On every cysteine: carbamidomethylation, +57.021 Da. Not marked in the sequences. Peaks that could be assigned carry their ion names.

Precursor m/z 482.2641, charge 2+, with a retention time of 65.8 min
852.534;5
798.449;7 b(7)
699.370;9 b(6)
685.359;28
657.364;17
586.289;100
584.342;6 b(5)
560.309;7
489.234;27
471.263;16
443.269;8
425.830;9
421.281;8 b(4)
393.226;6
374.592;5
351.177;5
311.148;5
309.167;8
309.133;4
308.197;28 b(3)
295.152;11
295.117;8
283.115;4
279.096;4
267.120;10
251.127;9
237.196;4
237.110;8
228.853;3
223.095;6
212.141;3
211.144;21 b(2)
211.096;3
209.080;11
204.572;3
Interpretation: IPPIYDVF
Match confidence: almost certain
Competing matches: -
Calculated monoisotopic mass: 962.5113 Da; Precursor error: +2.4 ppm; Intensity explained: 19%; Bonds covered: 6 of 7; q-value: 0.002; Precursor neutral mass: 962.514 Da; Specificity: one end was not made by the enzyme; Residues whose order the peaks leave open: I1-P2

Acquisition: The sample was obtained from Galleria mellonella. Saliva diluted in Tris-Cl/NaCl/DTT/glycerol buffer; tryptic peptides separated on Easy-nLC 1000 with PepMap C18 (15 cm), 60 min gradient; Q Exactive HF, data-dependent top-15 HCD, positive mode; Sequest/Proteome Discoverer search. Sample conditions: material: saliva; time: larva; medium: beeswax. Proteins were cut into peptides with trypsin. The spectra were recorded on Q Exactive HF.